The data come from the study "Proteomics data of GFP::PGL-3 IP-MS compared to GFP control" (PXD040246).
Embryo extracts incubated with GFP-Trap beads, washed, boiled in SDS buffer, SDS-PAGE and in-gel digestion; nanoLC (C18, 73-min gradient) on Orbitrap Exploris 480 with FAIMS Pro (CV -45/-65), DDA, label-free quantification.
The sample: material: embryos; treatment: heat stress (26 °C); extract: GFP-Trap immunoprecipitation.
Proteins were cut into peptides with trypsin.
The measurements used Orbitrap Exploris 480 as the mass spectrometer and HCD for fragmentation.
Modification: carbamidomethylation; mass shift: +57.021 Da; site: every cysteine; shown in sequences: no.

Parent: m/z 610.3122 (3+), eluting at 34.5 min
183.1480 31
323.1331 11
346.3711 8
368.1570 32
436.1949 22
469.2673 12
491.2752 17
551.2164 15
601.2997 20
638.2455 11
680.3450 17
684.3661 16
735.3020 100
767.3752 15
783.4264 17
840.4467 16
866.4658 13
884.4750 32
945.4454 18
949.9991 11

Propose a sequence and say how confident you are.
IGRIEDVTPIPSDCTR - confident

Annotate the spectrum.
* 436.19 = y3
* 551.22 = y4
* 638.25 = y5
* 735.30 = y6
* 368.16 = y6++
* 945.45 = y8
* 684.37 = b6
* 783.43 = b7
* 884.48 = b8
* 491.28 = b9++
* 866.47 = b8-H2O